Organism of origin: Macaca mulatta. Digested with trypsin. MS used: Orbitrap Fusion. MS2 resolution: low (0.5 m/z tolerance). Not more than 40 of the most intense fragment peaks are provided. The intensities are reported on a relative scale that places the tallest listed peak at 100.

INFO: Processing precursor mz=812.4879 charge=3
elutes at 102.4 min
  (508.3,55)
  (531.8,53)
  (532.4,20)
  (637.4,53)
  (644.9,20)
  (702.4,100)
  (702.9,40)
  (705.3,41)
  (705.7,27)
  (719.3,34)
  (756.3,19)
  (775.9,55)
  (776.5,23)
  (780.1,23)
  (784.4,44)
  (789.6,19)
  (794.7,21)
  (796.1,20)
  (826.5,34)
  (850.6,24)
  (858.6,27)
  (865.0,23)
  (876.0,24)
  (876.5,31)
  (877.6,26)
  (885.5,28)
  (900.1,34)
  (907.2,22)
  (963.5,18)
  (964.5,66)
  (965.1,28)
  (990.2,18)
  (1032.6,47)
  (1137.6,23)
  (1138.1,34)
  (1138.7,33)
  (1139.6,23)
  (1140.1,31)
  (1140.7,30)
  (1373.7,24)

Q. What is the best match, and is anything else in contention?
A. (tmtpro)-LK(tmtpro)PDLLDFTFEGK(tmtpro)
Assignment confidence: very strong
Other contenders: none found

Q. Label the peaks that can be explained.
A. y2 508.3; b4^2+ 531.8; y3 637.4; b6^2+ 644.9; b7^2+ 702.4; b8^2+ 775.9; y4 784.4; b9^2+ 826.5; b2 850.6; y5 885.5; b10^2+ 900.1; b11^2+ 964.5; y6 1032.6; y9 1373.7

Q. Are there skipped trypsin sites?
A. None.

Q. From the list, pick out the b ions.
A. b2, b4, b6, b7, b8, b9, b10 and b11.

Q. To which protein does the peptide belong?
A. Aminopeptidase (NPEPPS, H9ZFL2), residues 69 to 81.

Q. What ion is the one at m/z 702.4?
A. Peak m/z 702.4 -> b7^2+: the first 7 residues (LKPDLLD), charge 2+.